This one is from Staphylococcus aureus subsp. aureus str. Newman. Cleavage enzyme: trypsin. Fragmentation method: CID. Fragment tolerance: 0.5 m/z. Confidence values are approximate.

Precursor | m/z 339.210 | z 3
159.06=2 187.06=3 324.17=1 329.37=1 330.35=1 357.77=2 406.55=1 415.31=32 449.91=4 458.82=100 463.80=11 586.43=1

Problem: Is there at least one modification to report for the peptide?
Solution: No, nothing to report.

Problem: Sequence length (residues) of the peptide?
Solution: Residues: 9.

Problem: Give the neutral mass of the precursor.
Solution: Applying (m/z − 1.00728) × 3 yields 1014.608 Da.

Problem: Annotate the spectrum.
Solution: 586.43 -> y5, 357.77 -> y6²⁺, 415.31 -> y7²⁺, 458.82 -> y8²⁺, 187.06 -> b2, 449.91 -> y8-H2O²⁺, 159.06 -> a2

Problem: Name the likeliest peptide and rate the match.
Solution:
- VSDKINVIK (firm)

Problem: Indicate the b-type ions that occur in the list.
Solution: b2.

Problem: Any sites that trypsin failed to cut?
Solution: 1 skipped, after K4.

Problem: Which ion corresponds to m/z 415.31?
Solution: You are looking at y7²⁺ at m/z 415.31, which corresponds to the last 7 residues (DKINVIK), charge 2+.